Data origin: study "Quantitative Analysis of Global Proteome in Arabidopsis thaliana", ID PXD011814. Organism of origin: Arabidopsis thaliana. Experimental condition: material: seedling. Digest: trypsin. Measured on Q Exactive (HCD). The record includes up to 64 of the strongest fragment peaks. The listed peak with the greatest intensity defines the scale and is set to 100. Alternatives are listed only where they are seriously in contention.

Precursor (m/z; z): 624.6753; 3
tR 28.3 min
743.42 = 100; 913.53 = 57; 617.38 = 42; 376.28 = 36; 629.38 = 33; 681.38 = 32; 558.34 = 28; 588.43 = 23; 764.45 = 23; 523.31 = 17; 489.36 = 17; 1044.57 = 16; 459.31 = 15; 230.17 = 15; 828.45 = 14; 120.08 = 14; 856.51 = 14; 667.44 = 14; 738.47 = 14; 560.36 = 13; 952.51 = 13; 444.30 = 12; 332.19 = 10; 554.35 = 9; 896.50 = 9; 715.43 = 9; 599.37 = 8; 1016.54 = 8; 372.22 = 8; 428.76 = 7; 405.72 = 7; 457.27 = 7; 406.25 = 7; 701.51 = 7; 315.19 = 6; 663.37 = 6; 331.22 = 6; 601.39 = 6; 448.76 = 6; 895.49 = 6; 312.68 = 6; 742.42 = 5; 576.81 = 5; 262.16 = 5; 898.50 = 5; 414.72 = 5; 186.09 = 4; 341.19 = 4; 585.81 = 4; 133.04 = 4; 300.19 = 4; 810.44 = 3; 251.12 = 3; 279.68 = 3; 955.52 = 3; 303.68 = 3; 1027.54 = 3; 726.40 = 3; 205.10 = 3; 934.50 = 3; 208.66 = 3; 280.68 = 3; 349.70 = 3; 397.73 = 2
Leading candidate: [+229.1629]-TINANIGMFGTM[+15.9949]K[+229.1629] (99%)
Calculated monoisotopic mass: 1871.0051 Da
Mass error: -0.5 ppm
Cleavages seen: 12 of 12
Precursor neutral mass: 1871.004 Da
Residues whose order the peaks leave open: none
Annotated peaks: 120.08: imm(F), 186.09: NA internal, 205.10: FG internal, 230.17: whole tag, 262.16: y2 2+, 280.68: y3-CH4SO 2+, 303.68: y3-H2O 2+, 312.68: y3 2+, 331.22: b1, 332.19: y4-H2O 2+, 341.19: y4 2+, 376.28: y1, 405.72: y5-H2O 2+, 444.30: b2, 459.31: y2-CH4SO, 523.31: y2, 558.34: b3, 560.36: y3-CH4SO, 601.39: a4, 617.38: y4-CH4SO, 629.38: b4, 663.37: y4-H2O, 681.38: y4, 715.43: a5, 726.40: b5-NH3, 743.42: b5, 764.45: y5-CH4SO, 810.44: y5-H2O, 828.45: y5, 856.51: b6, 895.49: y6-CH4SO, 896.50: b7-NH3, 913.53: b7, 952.51: y7-CH4SO, 1027.54: b8-NH3, 1044.57: b8